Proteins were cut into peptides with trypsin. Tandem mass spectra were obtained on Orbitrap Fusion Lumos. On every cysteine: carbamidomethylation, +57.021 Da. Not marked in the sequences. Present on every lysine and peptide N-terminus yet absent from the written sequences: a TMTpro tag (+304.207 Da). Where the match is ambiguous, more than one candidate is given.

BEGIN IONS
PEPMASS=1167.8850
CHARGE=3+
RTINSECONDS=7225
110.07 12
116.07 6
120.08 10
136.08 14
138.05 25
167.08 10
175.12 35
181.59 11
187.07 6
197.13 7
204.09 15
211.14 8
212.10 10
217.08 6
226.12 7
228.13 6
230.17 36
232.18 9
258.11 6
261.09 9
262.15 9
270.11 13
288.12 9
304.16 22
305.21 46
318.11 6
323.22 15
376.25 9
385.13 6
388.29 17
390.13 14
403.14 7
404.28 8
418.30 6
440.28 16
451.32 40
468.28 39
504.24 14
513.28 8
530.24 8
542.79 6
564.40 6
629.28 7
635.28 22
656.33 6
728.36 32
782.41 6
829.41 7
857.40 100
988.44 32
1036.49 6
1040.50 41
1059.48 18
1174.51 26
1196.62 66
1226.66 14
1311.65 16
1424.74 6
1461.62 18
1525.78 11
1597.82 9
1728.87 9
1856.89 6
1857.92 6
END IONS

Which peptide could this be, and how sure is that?
YMEEMADTADAIEMATLDKEMAEER 99%

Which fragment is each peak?
136.08 immonium Y; 175.12 y1; 187.07 int AD; 217.08 int DT; 258.11 int ADA; 261.09 int ME; 270.11 int ADT-H2O; 288.12 int ADT; 304.16 y2; 305.21 whole tag; 318.11 int MAD; 390.13 int MEE; 403.14 int DTAD; 440.28 a1; 468.28 b1; 504.24 y4; 635.28 y5; 656.33 y8^2; 728.36 b3; 829.41 a4; 857.40 b4; 988.44 b5; 1059.48 b6; 1174.51 b7; 1196.62 y7; 1311.65 y8; 1424.74 y9; 1461.62 b10; 1525.78 y10; 1856.89 y13

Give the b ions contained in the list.
b1, b3, b4, b5, b6, b7 and b10.

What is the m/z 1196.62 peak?
That's y7 at m/z 1196.62, in other words the last 7 residues (KEMAEER), charge 1+.

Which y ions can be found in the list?
y1, y2, y4, y5, y7, y8, y9, y10 and y13.

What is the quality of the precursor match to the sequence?
The mass error is +0.4 ppm, as the calculated m/z is 1167.8845.